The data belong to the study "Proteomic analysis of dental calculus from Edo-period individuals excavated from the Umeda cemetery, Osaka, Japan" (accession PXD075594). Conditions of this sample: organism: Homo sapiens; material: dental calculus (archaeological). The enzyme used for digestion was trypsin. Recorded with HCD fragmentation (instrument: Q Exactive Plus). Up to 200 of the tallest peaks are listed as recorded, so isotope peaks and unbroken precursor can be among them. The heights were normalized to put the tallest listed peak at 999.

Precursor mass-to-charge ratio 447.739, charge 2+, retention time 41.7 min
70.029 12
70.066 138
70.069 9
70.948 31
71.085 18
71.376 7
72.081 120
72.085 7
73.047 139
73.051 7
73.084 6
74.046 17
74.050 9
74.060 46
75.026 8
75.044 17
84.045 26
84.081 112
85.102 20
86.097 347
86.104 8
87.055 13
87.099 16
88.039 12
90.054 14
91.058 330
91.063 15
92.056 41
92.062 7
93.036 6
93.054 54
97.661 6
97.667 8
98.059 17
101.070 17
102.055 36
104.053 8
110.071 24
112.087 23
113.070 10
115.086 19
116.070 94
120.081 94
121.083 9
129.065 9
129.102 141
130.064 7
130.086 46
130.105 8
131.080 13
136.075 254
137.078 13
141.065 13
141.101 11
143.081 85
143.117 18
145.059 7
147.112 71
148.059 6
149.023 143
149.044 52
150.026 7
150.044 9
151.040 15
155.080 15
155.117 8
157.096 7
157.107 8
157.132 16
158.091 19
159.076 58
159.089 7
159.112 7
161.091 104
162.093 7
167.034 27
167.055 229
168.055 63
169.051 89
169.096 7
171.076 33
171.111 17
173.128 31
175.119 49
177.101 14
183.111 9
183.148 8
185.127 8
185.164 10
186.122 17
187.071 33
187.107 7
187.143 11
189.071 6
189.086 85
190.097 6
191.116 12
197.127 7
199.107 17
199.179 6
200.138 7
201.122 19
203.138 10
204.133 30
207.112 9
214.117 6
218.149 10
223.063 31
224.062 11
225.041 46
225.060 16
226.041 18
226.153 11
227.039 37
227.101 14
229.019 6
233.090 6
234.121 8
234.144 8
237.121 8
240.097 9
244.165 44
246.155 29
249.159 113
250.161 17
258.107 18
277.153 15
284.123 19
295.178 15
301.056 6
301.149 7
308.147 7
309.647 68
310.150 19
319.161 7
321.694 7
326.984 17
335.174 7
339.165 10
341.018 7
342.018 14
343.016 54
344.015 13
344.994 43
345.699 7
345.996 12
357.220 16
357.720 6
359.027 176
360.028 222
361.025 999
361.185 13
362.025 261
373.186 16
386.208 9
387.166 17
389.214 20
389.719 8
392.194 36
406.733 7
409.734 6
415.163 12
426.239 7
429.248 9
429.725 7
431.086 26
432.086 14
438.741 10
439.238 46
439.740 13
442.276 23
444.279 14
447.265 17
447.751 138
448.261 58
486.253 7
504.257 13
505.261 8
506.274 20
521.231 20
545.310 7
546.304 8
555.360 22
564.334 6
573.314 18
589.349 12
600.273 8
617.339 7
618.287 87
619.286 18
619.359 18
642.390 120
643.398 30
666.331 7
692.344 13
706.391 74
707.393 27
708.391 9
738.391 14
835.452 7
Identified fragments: 90.054 y1 +A; 203.138 y2 +L; 506.274 y4 +RM[+15.9949]; 619.359 y5 +L; 706.391 y6 +S; 189.086 b2 +ST; 692.344 b6; 185.127 y2-18; 442.276 y4-64; 555.360 y5-64; 642.390 y6-64; 171.076 b2-18; 258.107 b3-18; 161.091 a2; 74.060 imm. T; 86.097 imm. L/I; 104.053 imm. M; 112.087 imm. R-17; 87.099 imm. L/I isotope; 162.093 a2 isotope; 643.398 y6-64 isotope; 707.393 y6 isotope; 708.391 y6 2nd isotope
Best candidate: STSLRM[+15.9949]LA (prob. 75%); alternatively another sequence or form (prob. 25%)
Observed mass: 893.463 Da